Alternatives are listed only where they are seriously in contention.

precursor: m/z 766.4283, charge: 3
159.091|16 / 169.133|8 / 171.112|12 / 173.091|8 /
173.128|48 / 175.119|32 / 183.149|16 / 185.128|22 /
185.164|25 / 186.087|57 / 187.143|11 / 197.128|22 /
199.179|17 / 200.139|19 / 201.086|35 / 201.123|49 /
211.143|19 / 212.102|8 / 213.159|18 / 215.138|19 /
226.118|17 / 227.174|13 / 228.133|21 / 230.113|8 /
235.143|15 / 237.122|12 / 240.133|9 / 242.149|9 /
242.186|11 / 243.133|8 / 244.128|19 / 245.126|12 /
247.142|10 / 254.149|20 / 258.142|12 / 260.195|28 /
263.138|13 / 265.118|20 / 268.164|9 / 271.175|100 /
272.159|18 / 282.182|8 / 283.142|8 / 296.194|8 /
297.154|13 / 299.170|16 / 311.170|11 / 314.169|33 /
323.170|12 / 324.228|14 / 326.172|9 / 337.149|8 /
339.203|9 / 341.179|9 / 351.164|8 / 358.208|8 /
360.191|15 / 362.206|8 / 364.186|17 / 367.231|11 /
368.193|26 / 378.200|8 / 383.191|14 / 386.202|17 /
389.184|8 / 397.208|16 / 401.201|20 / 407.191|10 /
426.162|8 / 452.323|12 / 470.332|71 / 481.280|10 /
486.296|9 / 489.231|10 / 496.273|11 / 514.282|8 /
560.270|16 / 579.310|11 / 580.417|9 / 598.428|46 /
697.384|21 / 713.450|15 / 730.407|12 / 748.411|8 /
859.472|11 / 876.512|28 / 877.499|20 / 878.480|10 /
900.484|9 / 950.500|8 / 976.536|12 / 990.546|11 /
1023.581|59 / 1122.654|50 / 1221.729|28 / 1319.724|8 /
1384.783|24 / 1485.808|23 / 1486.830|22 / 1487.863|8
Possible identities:
#1 AGGISLAELTYVVFYDKPLLK (0.99)
PTMs: none
Formula: C110H173N23O30
Monoisotopic mass: 2296.2719 Da
Bond coverage: 14 of 20
Source protein: Carbamoyltransferase (NITMOv2_0344, A0A0K2G849)
Location: 53-73
What each peak is: 186.09 [b3], 187.14 [y3++], 228.13 [GGI internal], 240.13 [GIS-H2O internal], 242.19 [y2-H2O], 254.15 [SLA-H2O internal], 258.14 [GIS internal], 260.20 [y2], 271.18 [a4], 272.16 [SLA internal], 299.17 [b4], 314.17 [LAE internal], 324.23 [PLL internal], 341.18 [DKP internal], 358.21 [a5], 360.19 [LTY-H2O internal], 362.21 [YVV internal], 364.19 [TYV internal], 368.19 [b5-H2O], 378.20 [LTY internal], 386.20 [b5], 401.20 [SLAE internal], 407.19 [YDK internal], 426.16 [FYD internal], 452.32 [y4-H2O], 470.33 [y4], 481.28 [b6-H2O], 598.43 [y5], 713.45 [y6], 876.51 [y7], 1023.58 [y8], 1122.65 [y9], 1221.73 [y10], 1384.78 [y11], 1485.81 [y12]

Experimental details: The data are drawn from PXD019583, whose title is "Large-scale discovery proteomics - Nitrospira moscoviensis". Derived from Nitrospira moscoviensis. Recorded for this sample: run type: fraction series; strain: M-1; genome: NZ_CP011801.1; material: cells; medium: NOB mineral salts medium with nitrite; setting: membrane bioreactor, steady state; extract: soluble protein fraction, high pH reversed-phase fractionated; fraction: high pH fraction 8. Digestion was done with trypsin. Measurements were performed with Q Exactive as the instrument.